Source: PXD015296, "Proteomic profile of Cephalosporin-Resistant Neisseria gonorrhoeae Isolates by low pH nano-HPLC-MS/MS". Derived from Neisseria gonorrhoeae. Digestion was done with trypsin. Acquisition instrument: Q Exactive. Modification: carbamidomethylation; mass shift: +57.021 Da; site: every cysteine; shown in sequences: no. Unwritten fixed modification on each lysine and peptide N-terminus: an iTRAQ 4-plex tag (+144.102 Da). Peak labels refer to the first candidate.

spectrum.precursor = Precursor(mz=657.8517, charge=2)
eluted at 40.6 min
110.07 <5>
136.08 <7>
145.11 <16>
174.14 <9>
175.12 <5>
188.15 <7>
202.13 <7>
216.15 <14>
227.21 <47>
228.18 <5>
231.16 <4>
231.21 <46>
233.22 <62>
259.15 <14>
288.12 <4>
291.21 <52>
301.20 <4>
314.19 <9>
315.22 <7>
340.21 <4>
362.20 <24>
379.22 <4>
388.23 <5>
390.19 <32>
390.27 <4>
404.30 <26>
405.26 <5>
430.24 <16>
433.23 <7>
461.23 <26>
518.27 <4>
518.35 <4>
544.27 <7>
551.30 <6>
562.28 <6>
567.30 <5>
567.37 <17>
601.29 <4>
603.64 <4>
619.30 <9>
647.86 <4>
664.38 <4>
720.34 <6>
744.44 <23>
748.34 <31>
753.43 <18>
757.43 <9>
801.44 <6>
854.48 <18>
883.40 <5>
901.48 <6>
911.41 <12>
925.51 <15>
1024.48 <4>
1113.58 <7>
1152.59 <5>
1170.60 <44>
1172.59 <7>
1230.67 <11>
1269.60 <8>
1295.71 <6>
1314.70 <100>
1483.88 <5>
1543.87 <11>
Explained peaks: y1 = 291.21, y2 = 404.30, y5 = 753.43, y6 = 854.48, y7 = 925.51, y9 = 1113.58, b1 = 202.13, b2 = 259.15, b3 = 390.19, b4 = 461.23, b5 = 562.28, b6 = 619.30, b7 = 748.34, b8 = 911.41, b5-H2O = 544.27, b6-H2O = 601.29, a1 = 174.14, a2 = 231.16, a3 = 362.20, a4 = 433.23, a7 = 720.34, a8 = 883.40, prec = 1314.70, internal TGE = 288.12, imm. Y = 136.08, cleaved tag = 145.11
Best match: GGMATGEYLK
Assignment confidence: firm, 99%
Chemical formula: C52[13C]6H95N13[15N]2O17S; Monoisotopic mass: 1313.6893 Da; Precursor mass error: -0.4 ppm; Intensity explained: 51%; From protein: NADH dehydrogenase I chain E (nuoE, A0A1D3J947); Residues: 91-100; Precursor neutral mass: 1313.689 Da; Order not fixed by the main ion series: none